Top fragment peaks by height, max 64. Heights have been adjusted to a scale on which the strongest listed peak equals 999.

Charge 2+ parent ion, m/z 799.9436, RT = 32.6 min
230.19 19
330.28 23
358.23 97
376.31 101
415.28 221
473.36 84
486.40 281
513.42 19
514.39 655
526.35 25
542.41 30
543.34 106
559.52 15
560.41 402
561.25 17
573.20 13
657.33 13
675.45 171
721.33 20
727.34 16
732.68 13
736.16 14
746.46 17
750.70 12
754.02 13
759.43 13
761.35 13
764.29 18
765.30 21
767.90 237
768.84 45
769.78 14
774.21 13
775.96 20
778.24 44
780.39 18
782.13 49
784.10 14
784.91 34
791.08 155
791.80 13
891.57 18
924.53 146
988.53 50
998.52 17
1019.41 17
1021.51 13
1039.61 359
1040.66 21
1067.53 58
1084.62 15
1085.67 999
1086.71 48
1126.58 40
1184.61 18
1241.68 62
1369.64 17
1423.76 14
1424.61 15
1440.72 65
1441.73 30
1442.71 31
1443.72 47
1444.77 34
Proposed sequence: (tmt)-QGVPPTDDSPK(tmt) (prob. 99%)
Modifications: a TMT 6/10/11-plex tag on the N-terminus and a TMT 6/10/11-plex tag on K11; Precursor mass error: +0.6 ppm; Bond coverage: 8 of 10; From protein: Alanine--tRNA ligase, mitochondrial (AARS2, Q5JTZ9); Protein's organism: Homo sapiens; Measured neutral mass: 1597.873 Da; Order not shown by the fragments: P5-D7
Fragment assignments: {"a1": 330.28, "b1": 358.23, "y1": 376.31, "b2": 415.28, "y2": 473.36, "a3": 486.40, "b3": 514.39, "y3-H2O": 542.41, "y3-NH3 or y8 2+": 543.34, "y3": 560.41, "y3 isotope": 561.25, "y4": 675.45, "precursor-H2O 2+": 791.08, "b7": 924.53, "y7": 988.53, "b8": 1039.61, "b8 isotope": 1040.66, "y8-H2O": 1067.53, "y8": 1085.67, "y8 isotope": 1086.71, "b9": 1126.58, "y10": 1241.68}

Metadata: The sample analysed here came from Homo sapiens. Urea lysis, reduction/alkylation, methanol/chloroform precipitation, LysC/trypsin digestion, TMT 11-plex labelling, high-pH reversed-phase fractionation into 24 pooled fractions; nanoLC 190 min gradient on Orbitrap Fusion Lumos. Sample conditions: run type: fraction series; strain: Jurkat; material: cells; health: T-cell acute lymphoblastic leukemia cell line; time: 4 hours; tmt channels: vehicle (DMSO) x3, ALV1 1 µM, ALV2 1 µM; fraction: 24. Protease: trypsin. Instrument: Orbitrap Fusion Lumos, CID. Fragment m/z values are accurate only to about 0.5.